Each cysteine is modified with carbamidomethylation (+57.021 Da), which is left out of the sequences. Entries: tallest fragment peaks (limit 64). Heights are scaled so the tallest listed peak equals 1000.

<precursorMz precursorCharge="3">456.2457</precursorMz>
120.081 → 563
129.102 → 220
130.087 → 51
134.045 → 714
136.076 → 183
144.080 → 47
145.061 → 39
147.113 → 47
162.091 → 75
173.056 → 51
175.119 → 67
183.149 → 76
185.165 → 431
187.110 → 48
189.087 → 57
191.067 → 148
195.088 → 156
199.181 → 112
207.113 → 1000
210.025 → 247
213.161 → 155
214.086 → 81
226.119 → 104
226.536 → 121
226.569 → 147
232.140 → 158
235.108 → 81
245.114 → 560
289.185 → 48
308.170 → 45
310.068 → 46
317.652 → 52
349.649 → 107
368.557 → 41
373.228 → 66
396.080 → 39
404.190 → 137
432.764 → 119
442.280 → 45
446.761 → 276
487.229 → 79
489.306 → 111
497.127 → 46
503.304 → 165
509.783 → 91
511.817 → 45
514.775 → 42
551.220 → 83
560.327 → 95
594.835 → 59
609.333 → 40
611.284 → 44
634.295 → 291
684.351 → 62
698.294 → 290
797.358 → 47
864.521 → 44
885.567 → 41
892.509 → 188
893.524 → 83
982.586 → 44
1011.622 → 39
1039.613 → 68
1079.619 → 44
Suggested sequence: HGILRPAFINGGD, probability 0.99
Mods: none
Formula: C61H95N19O17
Theoretical neutral mass: 1365.7153 Da
Mass error: -0.0 ppm
Protein match: Aspartate carbamoyltransferase (pyrB, A0ABX5QUT0)
Position in protein: 134-146
Neutral mass: 1365.715 Da
Residues the ladder does not order: H1-G2, L4-R5, P6-A7
Interpreted peaks: 134.045 y_1 | 191.067 y_2 | 195.088 b_2 | 308.170 b_3 | 289.185 b_5++ | 373.228 b_7++ | 892.509 b_8 | 446.761 b_8++ | 503.304 b_9++ | 560.327 b_10++ | 173.056 y_2-H2O | 864.521 a_8 | 120.081 imm F

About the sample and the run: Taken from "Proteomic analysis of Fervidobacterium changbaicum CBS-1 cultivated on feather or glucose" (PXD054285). The specimen is from Fervidobacterium changbaicum. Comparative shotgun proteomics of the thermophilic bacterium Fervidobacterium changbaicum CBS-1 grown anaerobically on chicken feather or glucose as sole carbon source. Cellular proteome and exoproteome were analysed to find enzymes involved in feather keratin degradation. Conditions of this sample: strain: CBS-1; genome: CP026721. Digestion of the proteins employed trypsin. The measurements were made on Orbitrap Exploris 480.